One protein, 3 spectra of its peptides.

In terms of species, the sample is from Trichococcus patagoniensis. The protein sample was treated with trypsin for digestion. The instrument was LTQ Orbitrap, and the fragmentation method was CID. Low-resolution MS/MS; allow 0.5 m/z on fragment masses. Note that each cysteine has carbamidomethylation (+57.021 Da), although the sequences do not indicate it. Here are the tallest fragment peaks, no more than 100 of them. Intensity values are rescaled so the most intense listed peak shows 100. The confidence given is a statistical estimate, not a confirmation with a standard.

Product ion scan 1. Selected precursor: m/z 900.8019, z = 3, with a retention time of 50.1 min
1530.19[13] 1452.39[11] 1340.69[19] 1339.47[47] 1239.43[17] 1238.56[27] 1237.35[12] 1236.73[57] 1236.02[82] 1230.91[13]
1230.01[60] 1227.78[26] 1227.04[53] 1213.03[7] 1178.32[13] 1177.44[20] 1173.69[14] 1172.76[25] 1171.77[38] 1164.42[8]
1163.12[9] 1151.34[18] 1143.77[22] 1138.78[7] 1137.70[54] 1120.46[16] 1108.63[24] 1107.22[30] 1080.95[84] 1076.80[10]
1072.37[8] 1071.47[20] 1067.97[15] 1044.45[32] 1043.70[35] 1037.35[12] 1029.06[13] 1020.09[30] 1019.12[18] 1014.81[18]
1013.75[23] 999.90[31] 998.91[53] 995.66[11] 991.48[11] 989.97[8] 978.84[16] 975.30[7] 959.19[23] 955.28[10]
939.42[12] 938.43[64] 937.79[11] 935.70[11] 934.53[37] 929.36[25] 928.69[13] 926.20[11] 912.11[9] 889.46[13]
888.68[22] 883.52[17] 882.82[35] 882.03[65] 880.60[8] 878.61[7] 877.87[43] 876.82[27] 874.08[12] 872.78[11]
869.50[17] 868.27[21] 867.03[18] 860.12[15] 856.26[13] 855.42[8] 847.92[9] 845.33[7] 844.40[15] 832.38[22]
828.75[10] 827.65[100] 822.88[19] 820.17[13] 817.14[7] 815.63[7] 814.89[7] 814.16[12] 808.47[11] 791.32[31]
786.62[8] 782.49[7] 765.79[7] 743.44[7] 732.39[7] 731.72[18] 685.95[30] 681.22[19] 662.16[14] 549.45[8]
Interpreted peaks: 662.16 y6+ | 791.32 y7+ | 938.43 y8+ | 1037.35 y9+ | 1151.34 y10+ | 1238.56 y11+ | 1339.47 y12+ | 855.42 y15++ | 978.84 y17++ | 1071.47 y19++ | 1107.22 y20++ | 1171.77 y21++ | 1236.02 y22++ | 844.40 b8+ | 991.48 b9+ | 1120.46 b10+ | 681.22 b12++ | 731.72 b13++ | 832.38 b15++ | 882.03 b16++ | 1020.09 b18++ | 1076.80 b19++ | 1177.44 b21++ | 1227.04 b22++ | 845.33 b8+ isotope | 939.42 y8+ isotope | 1239.43 y11+ isotope
Proposed peptide: TKEEADAVFEKITSNVFEISDVTK
Confidence: almost certain, 99%
Competing matches: -

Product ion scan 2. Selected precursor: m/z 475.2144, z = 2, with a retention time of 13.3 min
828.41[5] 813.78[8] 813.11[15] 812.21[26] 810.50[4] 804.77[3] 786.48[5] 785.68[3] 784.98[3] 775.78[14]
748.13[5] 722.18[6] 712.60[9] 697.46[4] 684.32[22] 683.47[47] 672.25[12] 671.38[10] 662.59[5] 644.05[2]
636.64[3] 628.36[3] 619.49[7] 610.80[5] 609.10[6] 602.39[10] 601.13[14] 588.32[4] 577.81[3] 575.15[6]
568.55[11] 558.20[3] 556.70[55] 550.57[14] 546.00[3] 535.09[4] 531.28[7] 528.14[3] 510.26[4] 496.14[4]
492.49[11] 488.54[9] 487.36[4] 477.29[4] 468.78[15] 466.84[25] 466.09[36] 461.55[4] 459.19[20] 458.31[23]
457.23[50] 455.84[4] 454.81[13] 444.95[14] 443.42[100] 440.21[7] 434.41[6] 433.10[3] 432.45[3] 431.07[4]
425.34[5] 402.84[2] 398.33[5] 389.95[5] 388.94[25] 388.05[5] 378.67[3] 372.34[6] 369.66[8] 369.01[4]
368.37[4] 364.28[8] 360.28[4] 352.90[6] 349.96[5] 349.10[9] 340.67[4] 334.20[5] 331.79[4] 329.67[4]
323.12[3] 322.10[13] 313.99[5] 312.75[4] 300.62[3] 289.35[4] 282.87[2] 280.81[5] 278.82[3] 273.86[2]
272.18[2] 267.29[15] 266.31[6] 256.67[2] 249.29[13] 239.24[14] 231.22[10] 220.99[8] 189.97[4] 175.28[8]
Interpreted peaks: 175.28 y1+ | 322.10 y2+ | 568.55 y4+ | 683.47 y5+ | 267.29 b2+ | 628.36 b5+ | 249.29 b2-H2O+ | 364.28 b3-H2O+ | 239.24 a2+ | 466.09 p-H2O++ | 684.32 y5+ isotope
Proposed peptide: HEDVM[Oxidation]FR
Confidence: almost certain, 99%
Competing matches: -

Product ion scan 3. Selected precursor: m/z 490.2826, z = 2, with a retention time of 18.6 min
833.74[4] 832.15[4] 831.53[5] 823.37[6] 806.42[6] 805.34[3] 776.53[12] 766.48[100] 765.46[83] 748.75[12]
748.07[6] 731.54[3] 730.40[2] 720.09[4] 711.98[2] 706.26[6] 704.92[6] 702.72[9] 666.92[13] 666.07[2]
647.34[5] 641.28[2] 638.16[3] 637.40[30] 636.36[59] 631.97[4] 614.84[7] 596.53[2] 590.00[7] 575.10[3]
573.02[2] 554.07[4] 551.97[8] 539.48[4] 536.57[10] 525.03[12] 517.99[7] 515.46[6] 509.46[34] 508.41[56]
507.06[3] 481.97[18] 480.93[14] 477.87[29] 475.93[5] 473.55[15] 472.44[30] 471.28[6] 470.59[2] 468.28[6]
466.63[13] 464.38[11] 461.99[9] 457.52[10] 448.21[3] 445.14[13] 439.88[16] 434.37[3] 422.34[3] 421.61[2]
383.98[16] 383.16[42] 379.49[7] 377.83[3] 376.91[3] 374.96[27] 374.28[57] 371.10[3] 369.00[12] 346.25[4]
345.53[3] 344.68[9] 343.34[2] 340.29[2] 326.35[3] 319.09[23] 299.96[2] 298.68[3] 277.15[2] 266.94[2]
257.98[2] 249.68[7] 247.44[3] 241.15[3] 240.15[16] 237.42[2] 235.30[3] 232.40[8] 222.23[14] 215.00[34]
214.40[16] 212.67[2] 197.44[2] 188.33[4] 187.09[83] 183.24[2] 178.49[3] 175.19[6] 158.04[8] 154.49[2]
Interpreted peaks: 175.19 y1+ | 508.41 y4+ | 636.36 y5+ | 765.46 y6+ | 383.16 y6++ | 439.88 y7++ | 215.00 b2+ | 472.44 b4+ | 805.34 b7+ | 326.35 b3-H2O+ | 730.40 b6-H2O+ | 187.09 a2+ | 637.40 y5+ isotope
Proposed peptide: TIEKYLGR
Confidence: almost certain, 99%
Competing matches: -

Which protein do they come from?
DNA topoisomerase 1 (topA, A0A2T5IKX9).

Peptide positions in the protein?
TIEKYLGR (17-24), TKEEADAVFEKITSNVFEISDVTK (221-244), HEDVMFR (398-404).

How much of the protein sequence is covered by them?
They account for 39 of the protein's 689 residues (6%).